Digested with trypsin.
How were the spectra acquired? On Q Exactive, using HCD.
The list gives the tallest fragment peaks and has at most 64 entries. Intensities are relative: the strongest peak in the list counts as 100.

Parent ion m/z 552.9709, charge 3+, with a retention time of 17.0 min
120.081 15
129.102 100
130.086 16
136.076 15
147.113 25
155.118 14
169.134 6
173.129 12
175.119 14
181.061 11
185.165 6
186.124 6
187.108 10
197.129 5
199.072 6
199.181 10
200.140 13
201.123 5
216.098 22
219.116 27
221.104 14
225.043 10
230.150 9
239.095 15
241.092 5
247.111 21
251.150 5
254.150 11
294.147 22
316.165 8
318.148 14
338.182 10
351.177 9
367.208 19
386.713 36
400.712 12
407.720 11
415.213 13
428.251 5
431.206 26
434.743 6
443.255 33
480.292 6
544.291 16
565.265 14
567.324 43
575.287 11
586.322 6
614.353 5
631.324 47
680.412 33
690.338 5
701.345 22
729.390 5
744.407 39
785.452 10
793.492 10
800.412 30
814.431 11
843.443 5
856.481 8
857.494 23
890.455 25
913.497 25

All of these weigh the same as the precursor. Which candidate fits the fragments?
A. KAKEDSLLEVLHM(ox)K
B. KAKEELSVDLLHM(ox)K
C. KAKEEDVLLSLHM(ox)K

C, peptide KAKEEDVLLSLHM(ox)K.

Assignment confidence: firm
Matched peaks: 129.102 = y1-H2O+, 130.086 = y1-NH3+, 147.113 = y1+, 200.140 = b2+, 230.150 = y2-CH4SO+, 294.147 = y2+, 316.165 = y5++, 338.182 = internal SLH, 351.177 = b6++, 367.208 = y3-CH4SO+, 400.712 = b7++, 431.206 = y3+, 480.292 = y4-CH4SO+, 544.291 = y4+, 567.324 = y5-CH4SO+, 586.322 = b5+, 631.324 = y5+, 680.412 = y6-CH4SO+, 701.345 = b6+, 729.390 = y12++, 744.407 = y6+, 793.492 = y7-CH4SO+, 800.412 = b7+, 857.494 = y7+, 913.497 = b8+